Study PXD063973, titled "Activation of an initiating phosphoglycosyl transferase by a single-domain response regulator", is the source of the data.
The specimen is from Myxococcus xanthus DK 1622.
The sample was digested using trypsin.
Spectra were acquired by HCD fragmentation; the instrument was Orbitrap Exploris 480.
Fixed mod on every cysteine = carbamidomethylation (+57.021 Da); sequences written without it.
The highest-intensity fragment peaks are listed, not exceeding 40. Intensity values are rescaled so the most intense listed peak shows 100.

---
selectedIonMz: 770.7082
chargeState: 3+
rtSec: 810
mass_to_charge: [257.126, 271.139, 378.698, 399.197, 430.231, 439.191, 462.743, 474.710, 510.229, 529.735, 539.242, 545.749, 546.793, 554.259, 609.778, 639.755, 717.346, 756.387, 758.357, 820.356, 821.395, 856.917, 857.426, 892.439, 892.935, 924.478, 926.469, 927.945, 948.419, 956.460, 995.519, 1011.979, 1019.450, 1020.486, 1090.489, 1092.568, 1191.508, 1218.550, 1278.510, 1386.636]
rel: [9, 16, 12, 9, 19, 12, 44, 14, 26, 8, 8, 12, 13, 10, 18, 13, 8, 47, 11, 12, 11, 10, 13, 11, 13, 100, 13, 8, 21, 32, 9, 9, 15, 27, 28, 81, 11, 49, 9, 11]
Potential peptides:
- AAQQGAAAGEAAAQPAPAPTQPDAK + a sodium ion in place of a proton (+21.982 Da) (site open), probability 90%
Observed mass: 2309.103 Da
Fragment assignments: 257.126 -> internal QQ, 271.139 -> b3, 378.698 -> y7++, 399.197 -> b4, 430.231 -> y4, 439.191 -> b5-NH3, 462.743 -> y9++, 510.229 -> b6-NH3, 539.242 -> internal PTQPD, 546.793 -> y11++, 756.387 -> y7, 821.395 -> y17++, 856.917 -> y18++, 857.426 -> y18++ iso1, 892.439 -> y19++, 892.935 -> y19++ iso1, 924.478 -> y9, 927.945 -> y20++, 948.419 -> b11, 956.460 -> y21++, 995.519 -> y10, 1011.979 -> y22-NH3++, 1019.450 -> b12, 1020.486 -> y22++, 1090.489 -> b13, 1092.568 -> y11, 1218.550 -> b14, 1386.636 -> b16